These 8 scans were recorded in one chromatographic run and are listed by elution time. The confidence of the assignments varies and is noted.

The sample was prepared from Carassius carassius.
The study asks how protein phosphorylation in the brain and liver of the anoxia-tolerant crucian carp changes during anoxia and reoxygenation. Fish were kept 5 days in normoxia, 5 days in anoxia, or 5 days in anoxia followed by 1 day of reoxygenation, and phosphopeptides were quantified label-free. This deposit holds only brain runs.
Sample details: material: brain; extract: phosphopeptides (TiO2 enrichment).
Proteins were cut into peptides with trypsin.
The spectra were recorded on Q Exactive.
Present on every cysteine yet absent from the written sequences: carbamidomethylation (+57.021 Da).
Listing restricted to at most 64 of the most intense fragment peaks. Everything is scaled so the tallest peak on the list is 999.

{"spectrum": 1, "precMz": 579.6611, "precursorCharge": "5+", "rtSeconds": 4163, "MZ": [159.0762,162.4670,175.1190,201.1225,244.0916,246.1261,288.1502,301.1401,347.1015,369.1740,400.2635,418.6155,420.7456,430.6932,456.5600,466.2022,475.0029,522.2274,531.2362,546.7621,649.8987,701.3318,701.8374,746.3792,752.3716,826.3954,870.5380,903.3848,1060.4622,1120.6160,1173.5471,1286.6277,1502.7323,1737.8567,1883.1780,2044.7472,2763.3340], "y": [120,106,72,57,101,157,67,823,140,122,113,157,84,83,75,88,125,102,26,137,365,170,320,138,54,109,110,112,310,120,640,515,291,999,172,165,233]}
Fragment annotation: 175.1190 [y1 +R]; 430.6932 [y6^2+]; 1060.4622 [y8 +EA]; 1173.5471 [y9 +I]; 1286.6277 [y10 +L]; 701.3318 [y11^2+ +D]; 347.1015 [b3 +DAC]; 288.1502 [y2-H2O]; 522.2274 [y8-NH3^2+]; 159.0762 [a2]
Shortlist:
- DACIIEKGEESCTDLIEAHKECMR | high, 90%

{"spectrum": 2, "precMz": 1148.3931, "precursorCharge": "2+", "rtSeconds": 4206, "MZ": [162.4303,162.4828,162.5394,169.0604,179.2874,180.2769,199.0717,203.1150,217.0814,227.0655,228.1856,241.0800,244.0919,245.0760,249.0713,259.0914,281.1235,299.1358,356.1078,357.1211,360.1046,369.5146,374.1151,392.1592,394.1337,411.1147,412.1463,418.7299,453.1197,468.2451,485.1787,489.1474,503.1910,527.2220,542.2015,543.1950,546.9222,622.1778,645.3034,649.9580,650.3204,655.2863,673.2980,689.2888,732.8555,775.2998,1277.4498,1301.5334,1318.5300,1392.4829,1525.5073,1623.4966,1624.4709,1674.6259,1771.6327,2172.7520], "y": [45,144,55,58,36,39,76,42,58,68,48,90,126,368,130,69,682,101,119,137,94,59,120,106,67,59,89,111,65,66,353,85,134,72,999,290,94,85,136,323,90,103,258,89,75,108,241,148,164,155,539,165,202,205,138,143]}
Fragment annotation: 249.0713 [y2 +DD]; 622.1778 [y5 +DEE]; 1623.4966 [y13]; 244.0919 [b3 +EGG]; 503.1910 [b5 +MQ]; 673.2980 [b7 +GI]; 1674.6259 [b15]; 360.1046 [y3-H2O]; 489.1474 [y4-H2O]; 1525.5073 [y13-H3PO4]; 169.0604 [b2-H2O]; 357.1211 [b4-H2O]; 485.1787 [b5-H2O]; 542.2015 [b6-H2O]; 543.1950 [b6-NH3]; 655.2863 [b7-H2O]; 1318.5300 [b13-H3PO4]; 1771.6327 [b16-H2O]; 645.3034 [a7]; 217.0814 [internal DE-CO]; 227.0655 [internal DE-H2O]; 241.0800 [internal EE-H2O]; 245.0760 [internal DE]; 259.0914 [internal EE]
Shortlist:
- EGGMQGISMKDS[Phospho]DEEDEEDD | moderate, 65%
- EGGMQGIS[Phospho]MKDSDEEDEEDD | very low, 25%
The site of the modification is ambiguous.

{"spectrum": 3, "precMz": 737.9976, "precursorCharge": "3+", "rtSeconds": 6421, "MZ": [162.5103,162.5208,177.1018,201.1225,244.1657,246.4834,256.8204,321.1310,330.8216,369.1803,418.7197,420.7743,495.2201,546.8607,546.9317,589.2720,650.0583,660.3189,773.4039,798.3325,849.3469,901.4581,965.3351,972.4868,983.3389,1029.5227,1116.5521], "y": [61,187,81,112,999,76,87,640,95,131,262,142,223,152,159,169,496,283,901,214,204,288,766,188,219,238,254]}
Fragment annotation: 244.1657 [y2 +PK]; 660.3189 [y6]; 773.4039 [y7 +I]; 901.4581 [y8 +Q]; 1029.5227 [y10 +GA]; 1116.5521 [y11 +S]; 495.2201 [b4]; 798.3325 [b7-H3PO4]; 965.3351 [b8-H2O]; 201.1225 [a2]
Shortlist:
- DLHES[Phospho]SFSLSGAQIDDSVPK | low, 55%
- DLHESS[Phospho]FSLSGAQIDDSVPK | low, 40%
The site of the modification is ambiguous.

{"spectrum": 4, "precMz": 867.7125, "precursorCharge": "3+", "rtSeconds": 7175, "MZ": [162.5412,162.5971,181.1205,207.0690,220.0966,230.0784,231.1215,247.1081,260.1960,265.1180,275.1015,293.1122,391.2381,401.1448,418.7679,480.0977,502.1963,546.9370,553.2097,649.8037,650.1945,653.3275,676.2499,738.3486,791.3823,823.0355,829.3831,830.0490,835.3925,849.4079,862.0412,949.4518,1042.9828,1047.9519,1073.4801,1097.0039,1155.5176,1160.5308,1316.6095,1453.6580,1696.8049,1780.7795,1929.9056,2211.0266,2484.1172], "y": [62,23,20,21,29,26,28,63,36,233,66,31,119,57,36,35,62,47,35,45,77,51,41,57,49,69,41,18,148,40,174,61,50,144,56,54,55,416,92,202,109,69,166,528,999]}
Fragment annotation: 260.1960 [y2 +LK]; 391.2381 [y3 +M]; 653.3275 [y5 +FD]; 1073.4801 [y9]; 1160.5308 [y10 +S]; 1316.6095 [y12 +GV]; 1453.6580 [y13 +H]; 791.3823 [y14^2+ +K]; 1696.8049 [y15 +D]; 1042.9828 [y19^2+]; 293.1122 [b2 +EY]; 649.8037 [y12-H2O^2+]; 2211.0266 [y21-H3PO4]; 275.1015 [b2-H2O]; 265.1180 [a2]; 862.0412 [p-NH3^3+]
Shortlist:
- EYGS[Phospho]TSSIDKHGVSGESFFDMLK | moderate, 70%
- EYGSTS[Phospho]SIDKHGVSGESFFDMLK | very low, 10%
- EYGST[Phospho]SSIDKHGVSGESFFDMLK | very low, 10%
- EYGSTSS[Phospho]IDKHGVSGESFFDMLK | very low, 5%
The site of the modification is ambiguous.

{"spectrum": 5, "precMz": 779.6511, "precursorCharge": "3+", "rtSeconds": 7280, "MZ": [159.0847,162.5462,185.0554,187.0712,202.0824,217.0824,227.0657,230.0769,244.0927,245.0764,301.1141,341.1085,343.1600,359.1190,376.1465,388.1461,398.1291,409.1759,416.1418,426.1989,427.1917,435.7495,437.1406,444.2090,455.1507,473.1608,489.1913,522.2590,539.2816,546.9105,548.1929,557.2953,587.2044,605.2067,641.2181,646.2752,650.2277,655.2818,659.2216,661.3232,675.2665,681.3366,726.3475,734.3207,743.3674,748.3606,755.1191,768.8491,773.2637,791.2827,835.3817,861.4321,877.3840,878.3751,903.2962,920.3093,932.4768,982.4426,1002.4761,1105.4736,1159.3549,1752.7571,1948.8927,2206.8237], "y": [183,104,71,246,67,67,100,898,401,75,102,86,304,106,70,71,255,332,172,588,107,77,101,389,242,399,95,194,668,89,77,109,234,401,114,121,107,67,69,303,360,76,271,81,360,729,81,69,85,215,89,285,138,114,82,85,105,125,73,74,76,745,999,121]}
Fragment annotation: 376.1465 [y4]; 548.1929 [y6 +GD]; 605.2067 [y7 +G]; 791.2827 [y9 +GE]; 920.3093 [y10 +E]; 230.0769 [b2 +DN]; 343.1600 [b3 +L]; 444.2090 [b4 +T]; 557.2953 [b5 +L]; 743.3674 [b6 +W]; 244.0927 [y2-H2O]; 245.0764 [y2-NH3]; 301.1141 [y3-H2O]; 359.1190 [y4-NH3]; 473.1608 [y5-H2O]; 587.2044 [y7-H2O]; 773.2637 [y9-H2O]; 903.2962 [y10-NH3]; 426.1989 [b4-H2O]; 539.2816 [b5-H2O]; 726.3475 [b6-NH3]; 202.0824 [a2]; 187.0712 [internal AD]; 388.1461 [internal SDNA]
Shortlist:
- DNLTLWTSDNAADEGEGGDGGEN | high, 90%

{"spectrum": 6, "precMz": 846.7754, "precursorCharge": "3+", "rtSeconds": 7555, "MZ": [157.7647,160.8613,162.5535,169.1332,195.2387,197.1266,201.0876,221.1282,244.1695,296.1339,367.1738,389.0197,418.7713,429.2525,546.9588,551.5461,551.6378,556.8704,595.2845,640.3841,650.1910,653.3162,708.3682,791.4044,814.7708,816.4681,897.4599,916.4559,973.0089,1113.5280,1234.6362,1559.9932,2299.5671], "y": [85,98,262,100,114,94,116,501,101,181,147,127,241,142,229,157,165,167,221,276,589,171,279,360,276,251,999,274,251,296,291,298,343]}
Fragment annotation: 640.3841 [y6]; 897.4599 [y8 +PC]; 653.3162 [y11^2+ +KLS[Phospho]]; 296.1339 [b3 +TGH]; 367.1738 [b4 +A]; 595.2845 [b6 +DL]; 708.3682 [b7 +L]; 816.4681 [y15-H3PO4^2+]; 791.4044 [b8-H2O]
Shortlist:
- TGHADLLTPLLTKLS[Phospho]PCPASPLR | high, 85%

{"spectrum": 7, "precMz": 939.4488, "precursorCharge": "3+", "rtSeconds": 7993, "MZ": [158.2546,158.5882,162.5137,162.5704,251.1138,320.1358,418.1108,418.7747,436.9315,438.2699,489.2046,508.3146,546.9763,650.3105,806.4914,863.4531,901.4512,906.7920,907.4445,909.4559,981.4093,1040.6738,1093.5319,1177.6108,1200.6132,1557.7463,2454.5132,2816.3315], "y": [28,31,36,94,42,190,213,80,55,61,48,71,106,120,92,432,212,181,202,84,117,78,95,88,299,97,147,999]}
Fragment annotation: 508.3146 [y4]; 863.4531 [y7 +PEE]; 1177.6108 [y10 +KAD]; 909.4559 [y16^2+]; 251.1138 [b2 +[Acetyl]-AH]; 418.1108 [b3 +S[Phospho]]; 1093.5319 [y20-NH3^2+]; 320.1358 [b3-H3PO4]; 901.4512 [b9-H3PO4]; 981.4093 [b9-H2O]; 906.7920 [p-H3PO4^3+]; 2816.3315 [p]
Shortlist:
- [Acetyl]-AHS[Phospho]PVQGSLPGMQNLKADPEELFTK | high, 90%

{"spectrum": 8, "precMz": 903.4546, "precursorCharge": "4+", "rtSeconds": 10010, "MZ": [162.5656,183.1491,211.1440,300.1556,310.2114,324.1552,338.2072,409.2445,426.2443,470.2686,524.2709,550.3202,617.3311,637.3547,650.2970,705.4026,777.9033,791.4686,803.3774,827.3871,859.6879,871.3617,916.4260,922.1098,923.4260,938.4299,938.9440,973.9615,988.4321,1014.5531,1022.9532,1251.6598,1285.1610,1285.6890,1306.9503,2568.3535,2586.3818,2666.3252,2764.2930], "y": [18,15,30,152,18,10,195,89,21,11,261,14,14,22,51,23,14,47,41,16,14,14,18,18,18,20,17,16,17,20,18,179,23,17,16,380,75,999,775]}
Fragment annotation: 470.2686 [y4]; 1251.6598 [y11]; 1022.9532 [y18^2+]; 2764.2930 [y25]; 922.1098 [y25^3+]; 338.2072 [b3 +[Gln->pyro-Glu]-QLL]; 409.2445 [b4 +A]; 524.2709 [b5 +D]; 637.3547 [b6 +L]; 617.3311 [y11-H2O^2+]; 777.9033 [y14-H3PO4^2+]; 938.4299 [y17-H3PO4^2+]; 973.9615 [y18-H3PO4^2+]; 1285.1610 [y24-H3PO4^2+]; 2666.3252 [y25-H3PO4]; 310.2114 [a3]; 183.1491 [internal LP-CO]; 211.1440 [internal LP]; 300.1556 [internal LAD]; 324.1552 [internal PPE]; 550.3202 [internal PPELL]
Shortlist:
- [Gln->pyro-Glu]-QLLADLPLPPELLGIAPGS[Phospho]PHS[Phospho]PPDDKKTPTPR | low, 55%
- [Gln->pyro-Glu]-QLLADLPLPPELLGIAPGS[Phospho]PHSPPDDKKT[Phospho]PTPR | very low, 30%
The site of the modification is ambiguous.